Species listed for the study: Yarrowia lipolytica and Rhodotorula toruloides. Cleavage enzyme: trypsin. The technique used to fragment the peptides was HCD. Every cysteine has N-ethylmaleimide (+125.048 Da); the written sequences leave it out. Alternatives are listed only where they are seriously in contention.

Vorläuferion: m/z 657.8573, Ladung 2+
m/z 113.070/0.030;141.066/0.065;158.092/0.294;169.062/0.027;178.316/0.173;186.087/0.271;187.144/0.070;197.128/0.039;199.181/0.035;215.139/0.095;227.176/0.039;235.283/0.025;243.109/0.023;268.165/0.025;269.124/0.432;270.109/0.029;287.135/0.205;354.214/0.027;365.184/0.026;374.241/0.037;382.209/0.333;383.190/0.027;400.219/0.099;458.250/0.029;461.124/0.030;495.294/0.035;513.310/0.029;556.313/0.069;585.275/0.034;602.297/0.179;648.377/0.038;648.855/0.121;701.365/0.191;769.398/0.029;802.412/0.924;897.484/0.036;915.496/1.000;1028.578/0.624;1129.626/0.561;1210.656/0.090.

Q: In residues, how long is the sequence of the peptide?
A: Residues: 11.

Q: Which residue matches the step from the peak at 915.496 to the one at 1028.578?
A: A gap of 113.082 fits leucine or isoleucine (L/I), residue mass 113.084.

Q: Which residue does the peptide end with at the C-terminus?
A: Lysine [K].

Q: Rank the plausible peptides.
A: NATLITVCNLK
Est. probability: 99%
Close rivals: none

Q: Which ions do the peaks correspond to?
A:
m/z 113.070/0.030 ?;141.066/0.065 ?;158.092/0.294 a2+;169.062/0.027 b2-NH3+;178.316/0.173 ?;186.087/0.271 b2+;187.144/0.070 internal TL-CO;197.128/0.039 internal TL-H2O;199.181/0.035 internal LI-CO;215.139/0.095 internal TL;227.176/0.039 internal LI;235.283/0.025 ?;243.109/0.023 ?;268.165/0.025 ?;269.124/0.432 b3-H2O+;270.109/0.029 b3-NH3+;287.135/0.205 b3+;354.214/0.027 ?;365.184/0.026 ?;374.241/0.037 y3+;382.209/0.333 b4-H2O+;383.190/0.027 b4-NH3+;400.219/0.099 b4+;458.250/0.029 y7++;461.124/0.030 ?;495.294/0.035 b5-H2O+;513.310/0.029 ?;556.313/0.069 y9-H2O++;585.275/0.034 y4-NH3+;602.297/0.179 y4+;648.377/0.038 ?;648.855/0.121 precursor-H2O++;701.365/0.191 y5+;769.398/0.029 ?;802.412/0.924 y6+;897.484/0.036 y7-H2O+;915.496/1.000 y7+;1028.578/0.624 y8+;1129.626/0.561 y9+;1210.656/0.090 ?.

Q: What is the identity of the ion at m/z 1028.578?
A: m/z 1028.578 = y8+; the last 8 residues (LITVCNLK), charge 1+.